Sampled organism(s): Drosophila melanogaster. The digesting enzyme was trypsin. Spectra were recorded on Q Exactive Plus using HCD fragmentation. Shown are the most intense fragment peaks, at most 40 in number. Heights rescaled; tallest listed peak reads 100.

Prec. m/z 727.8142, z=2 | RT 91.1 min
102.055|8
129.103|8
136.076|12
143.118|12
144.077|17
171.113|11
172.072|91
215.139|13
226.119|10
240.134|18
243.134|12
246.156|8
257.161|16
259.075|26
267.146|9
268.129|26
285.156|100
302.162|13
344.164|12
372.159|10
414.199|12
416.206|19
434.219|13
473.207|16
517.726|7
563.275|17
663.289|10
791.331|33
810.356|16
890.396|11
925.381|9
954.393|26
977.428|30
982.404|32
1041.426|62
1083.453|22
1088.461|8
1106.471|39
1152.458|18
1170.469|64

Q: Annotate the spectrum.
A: 102.055 E immonium, 136.076 Y immonium, 143.118 int(GL-CO), 144.077 a2, 171.113 int(GL), 172.072 b2, 215.139 int(LE-CO), 243.134 int(LE), 257.161 a3, 267.146 b3-H2O, 268.129 b3-NH3, 285.156 b3, 302.162 y2, 414.199 b4, 416.206 y3, 563.275 y4, 791.331 y5, 890.396 y6-CH4SO, 954.393 y6, 977.428 y7-CH4SO, 1041.426 y7, 1106.471 y8-CH4SO, 1152.458 y8-H2O, 1170.469 y8

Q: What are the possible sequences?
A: NGLESYC[Nethylmaleimide]FNM[Oxidation]K[Label:13C(6)15N(2)] (very high, 99%)

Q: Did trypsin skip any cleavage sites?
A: No.